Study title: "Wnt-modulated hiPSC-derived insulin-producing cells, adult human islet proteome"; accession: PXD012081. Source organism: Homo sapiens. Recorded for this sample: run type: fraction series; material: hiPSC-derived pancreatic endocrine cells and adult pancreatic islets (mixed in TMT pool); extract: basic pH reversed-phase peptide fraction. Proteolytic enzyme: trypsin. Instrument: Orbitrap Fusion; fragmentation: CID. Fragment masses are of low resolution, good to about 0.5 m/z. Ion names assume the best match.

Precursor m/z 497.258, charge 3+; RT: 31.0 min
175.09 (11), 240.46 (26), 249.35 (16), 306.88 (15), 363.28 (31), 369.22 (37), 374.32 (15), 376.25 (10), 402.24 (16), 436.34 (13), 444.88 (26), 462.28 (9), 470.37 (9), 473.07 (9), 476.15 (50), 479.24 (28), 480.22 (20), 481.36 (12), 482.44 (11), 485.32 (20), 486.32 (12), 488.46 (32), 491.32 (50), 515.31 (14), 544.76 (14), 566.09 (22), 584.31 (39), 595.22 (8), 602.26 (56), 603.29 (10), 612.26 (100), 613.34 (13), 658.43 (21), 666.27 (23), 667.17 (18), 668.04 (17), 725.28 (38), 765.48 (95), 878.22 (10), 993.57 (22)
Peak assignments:
y1: 175.09
y4 2+: 249.35
y5 2+: 306.88
y6 2+: 363.28
y3: 369.22
b5-H2O 2+ or a2: 374.32
b2: 402.24
y7 2+: 444.88
y4-H2O or y8-H2O 2+: 479.24
y8 2+: 488.46
prec-H2O 3+: 491.32
b3: 515.31
y9 2+: 544.76
b4-H2O: 584.31
y10 2+ or b4: 602.26
y5: 612.26
y5 iso1: 613.34
b10 2+: 658.43
y6: 725.28
b5: 765.48
b7: 993.57
Matches:
- (tmt)-GDLSYLDQGHR [very strong]
Mods: a TMT 6/10/11-plex tag on the N-terminus; Intensity explained: 69%; Cleavages seen: 8 of 10; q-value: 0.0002; Taxon: Homo sapiens; Residues whose order the peaks leave open: G1-D2, G9-H10